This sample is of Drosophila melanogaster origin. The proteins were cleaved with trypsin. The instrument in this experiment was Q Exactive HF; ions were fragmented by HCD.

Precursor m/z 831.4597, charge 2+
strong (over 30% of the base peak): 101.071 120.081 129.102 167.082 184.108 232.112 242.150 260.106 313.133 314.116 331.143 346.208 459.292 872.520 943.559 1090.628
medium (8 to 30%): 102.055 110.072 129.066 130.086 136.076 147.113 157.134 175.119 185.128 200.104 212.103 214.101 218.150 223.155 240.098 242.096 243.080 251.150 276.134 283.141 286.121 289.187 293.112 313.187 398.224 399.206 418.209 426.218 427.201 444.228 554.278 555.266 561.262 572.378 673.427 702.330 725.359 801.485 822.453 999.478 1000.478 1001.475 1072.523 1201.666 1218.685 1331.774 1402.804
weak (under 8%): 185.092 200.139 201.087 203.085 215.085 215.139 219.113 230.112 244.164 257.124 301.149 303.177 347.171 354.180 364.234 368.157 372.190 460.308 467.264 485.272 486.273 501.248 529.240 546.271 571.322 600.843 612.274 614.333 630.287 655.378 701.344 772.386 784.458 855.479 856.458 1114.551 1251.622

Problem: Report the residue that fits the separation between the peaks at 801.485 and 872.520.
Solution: Taking the difference yields 71.035, in agreement with alanine (A), residue mass 71.037.

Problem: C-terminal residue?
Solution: The residue is lysine (K).

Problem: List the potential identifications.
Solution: QMALQFAAQTLLGAAK, very high

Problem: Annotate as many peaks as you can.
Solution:
mz,ion
331.14,b3
260.11,b2
1090.63,y11
346.21,y4
943.56,y10
101.07,a1
129.10,y1-H2O
459.29,y5
872.52,y9
120.08,imm. F
313.13,b3-H2O
314.12,b3-NH3
232.11,a2
242.15,int LQ
1218.69,y12
673.43,y7
129.07,int GA
218.15,y2
147.11,y1
242.10,b2-H2O
427.20,b4-NH3
313.19,int ALQ
444.23,b4
572.38,y6
212.10,int QT-H2O
426.22,b4-H2O
554.28,b5-H2O
822.45,precursor-H2O^2
801.49,y8
1201.67,y12-NH3
1331.77,y13
243.08,b2-NH3
289.19,y3
1402.80,y14
702.33,b6-NH3
130.09,y1-NH3
185.13,int AL
157.13,int AL-CO
283.14,int AQT-H2O
276.13,int QF
1072.52,b10-H2O
200.10,int AQ
418.21,int QFAA
215.14,int TL
200.14,y2-H2O
784.46,y8-NH3
203.09,int MA
772.39,b7-H2O
600.84,y12-H2O^2
347.17,int QFA
372.19,int AAQT
230.11,int QT
701.34,b6-H2O
301.15,int AQT
219.11,int FA